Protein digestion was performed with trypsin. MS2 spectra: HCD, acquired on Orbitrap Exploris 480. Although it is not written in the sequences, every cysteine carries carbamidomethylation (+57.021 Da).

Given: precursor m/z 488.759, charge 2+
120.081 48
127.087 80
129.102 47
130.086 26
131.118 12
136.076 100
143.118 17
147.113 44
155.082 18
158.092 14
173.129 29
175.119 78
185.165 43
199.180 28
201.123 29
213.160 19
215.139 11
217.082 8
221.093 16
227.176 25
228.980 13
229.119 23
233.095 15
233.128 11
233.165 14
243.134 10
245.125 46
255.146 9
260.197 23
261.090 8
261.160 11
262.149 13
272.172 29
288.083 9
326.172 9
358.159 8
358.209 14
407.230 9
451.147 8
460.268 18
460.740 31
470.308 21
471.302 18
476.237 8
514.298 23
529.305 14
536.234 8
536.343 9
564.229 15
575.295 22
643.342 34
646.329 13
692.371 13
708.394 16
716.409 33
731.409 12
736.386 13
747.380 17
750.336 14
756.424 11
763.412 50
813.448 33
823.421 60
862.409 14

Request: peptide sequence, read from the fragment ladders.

At charge 2+, a precursor m/z of 488.759 gives a neutral mass of 975.503 Da.

y series, read from the C-terminus, beginning at water plus a proton (19.018):
y1 175.119: +156.101 = R
y2 272.172: +97.053 = P
y4 514.298: +242.126 = possibly E + L/I, or K + N
y5 643.342: +129.044 = E
y6 756.424: +113.082 = L/I
y7 813.448: +57.024 = G
From the final y ion to the full peptide (MH+): 163.06 = Y

These steps get as far as YGLE[242.126 Da]PR, leaving the gaps open. L is written for L/I.

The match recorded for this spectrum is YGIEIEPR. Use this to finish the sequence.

242.126 Da is IE, whose residues add up to 242.127.
Whole peptide: calculated 975.503 Da, measured 975.503.

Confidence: 99%
Identified fragments: 136.076 imm Y, 175.119 y1, 643.342 y5, 813.448 y7, 272.172 y2, 514.298 y4, 221.093 b2, 158.092 y1-NH3, 756.424 y6, 255.146 y2-NH3, 407.230 y7 2+